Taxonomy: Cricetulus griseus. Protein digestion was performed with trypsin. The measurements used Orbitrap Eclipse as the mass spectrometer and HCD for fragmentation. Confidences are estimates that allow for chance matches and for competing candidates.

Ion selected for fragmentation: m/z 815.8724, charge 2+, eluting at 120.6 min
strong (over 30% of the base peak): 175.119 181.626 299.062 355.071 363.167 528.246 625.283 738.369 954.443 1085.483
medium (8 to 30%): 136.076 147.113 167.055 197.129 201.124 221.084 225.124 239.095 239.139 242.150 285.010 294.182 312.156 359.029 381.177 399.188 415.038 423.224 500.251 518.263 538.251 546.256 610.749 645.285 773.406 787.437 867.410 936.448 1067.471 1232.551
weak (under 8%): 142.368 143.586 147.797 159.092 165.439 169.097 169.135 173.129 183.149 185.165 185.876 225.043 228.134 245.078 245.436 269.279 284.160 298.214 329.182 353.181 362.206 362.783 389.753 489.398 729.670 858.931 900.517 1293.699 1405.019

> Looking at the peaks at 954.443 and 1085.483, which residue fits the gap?
The spacing of 131.040 matches methionine (M), whose residue mass is 131.040.

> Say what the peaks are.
[(147.11, "y_1"), (294.18, "y_2"), (423.22, "y_3"), (538.25, "y_4"), (625.28, "y_5"), (738.37, "y_6"), (867.41, "y_7"), (954.44, "y_8"), (1085.48, "y_9"), (1232.55, "y_10"), (225.12, "b_2"), (312.16, "b_3"), (399.19, "b_4"), (546.26, "b_5"), (1067.47, "y_9-18"), (381.18, "b_4-18"), (528.25, "b_5-18"), (197.13, "a_2"), (284.16, "a_3"), (518.26, "a_5"), (173.13, "int IS-28"), (201.12, "int IS"), (245.08, "int DE")]

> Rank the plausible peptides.
[Gln->pyro-Glu]-QISSFMSEISDEFK (confidence 99%)

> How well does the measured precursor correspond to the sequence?
m/z calculated: 815.8689. Resulting error: +4.3 ppm.